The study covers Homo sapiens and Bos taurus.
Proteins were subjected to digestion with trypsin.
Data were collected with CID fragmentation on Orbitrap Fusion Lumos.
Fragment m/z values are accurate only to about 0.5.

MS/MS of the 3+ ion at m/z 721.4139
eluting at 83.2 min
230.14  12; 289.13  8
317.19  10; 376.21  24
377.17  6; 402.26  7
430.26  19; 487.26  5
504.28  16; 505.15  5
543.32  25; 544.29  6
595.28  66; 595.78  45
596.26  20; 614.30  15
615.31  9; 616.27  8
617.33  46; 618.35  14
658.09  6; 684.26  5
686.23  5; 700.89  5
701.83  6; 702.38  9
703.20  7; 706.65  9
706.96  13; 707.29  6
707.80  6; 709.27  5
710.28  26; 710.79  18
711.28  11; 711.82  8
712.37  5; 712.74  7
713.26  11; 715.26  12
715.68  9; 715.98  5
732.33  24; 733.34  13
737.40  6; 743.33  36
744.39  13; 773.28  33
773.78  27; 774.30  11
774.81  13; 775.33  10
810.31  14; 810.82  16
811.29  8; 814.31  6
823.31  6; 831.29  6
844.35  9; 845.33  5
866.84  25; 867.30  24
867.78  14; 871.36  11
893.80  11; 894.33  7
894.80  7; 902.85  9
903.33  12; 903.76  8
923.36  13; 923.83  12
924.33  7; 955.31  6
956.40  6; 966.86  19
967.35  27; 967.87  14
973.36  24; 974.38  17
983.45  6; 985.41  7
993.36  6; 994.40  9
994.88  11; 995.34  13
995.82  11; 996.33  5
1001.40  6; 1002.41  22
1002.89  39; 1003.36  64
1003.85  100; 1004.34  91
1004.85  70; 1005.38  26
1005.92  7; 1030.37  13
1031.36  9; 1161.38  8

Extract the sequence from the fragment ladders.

With a charge of 3+, the precursor at m/z 721.4139 amounts to 2161.220 Da as a neutral molecule.

y-ion series, C-terminus onward, starting at 19.018 (water plus a proton):
y1 376.21: +357.19 = K(+229.16)
y2 504.28: +128.07 = Q
y3 617.33: +113.05 = L/I
y4 732.33: +115.00 = D
From the last y ion up to MH+: 1429.90 = an unresolved gap

In the b series, reading runs from the N-terminus and begins at a proton (1.007):
b1 317.19: +316.18 = S with the terminal +229.16
b2 430.26: +113.07 = L/I
b3 543.32: +113.06 = L/I
b4 614.30: +70.98 = A
b5 743.33: +129.03 = E
b6 844.35: +101.02 = T

Given the precursor mass, the b ion at 844.35 and the y ion at 732.33 break bonds that are 586.55 apart: an unresolved gap

Partial sequence: (tmt)-SLLAET[586.55]DLQK(tmt). Leu and Ile weigh the same, so both are written L.

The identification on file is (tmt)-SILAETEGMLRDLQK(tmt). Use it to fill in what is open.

EGMLR accounts for the 586.55 gap (calc. 586.290).
The peptide's calculated mass is 2161.218 Da.

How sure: secure
Fragment assignments: y8++ (595.28), y3 (617.33), b5 (743.33), b12++ (773.28), y10++ (710.28), b3 (543.32), y13++ (866.84), y1 (376.21), y4 (732.33), b2 (430.26), y2 (504.28), y12++ (810.82), b4 (614.30), y3 M+1 (618.35), y14++ (923.36), b5 M+1 (744.39), b11-H2O++ (706.96), y4 M+1 (733.34), b1 (317.19), b6 (844.35), a1 (289.13), a2 (402.26), y6-H2O (983.45), y1 M+1 (377.17), b3 M+1 (544.29), b6 M+1 (845.33), y2 M+1 (505.15)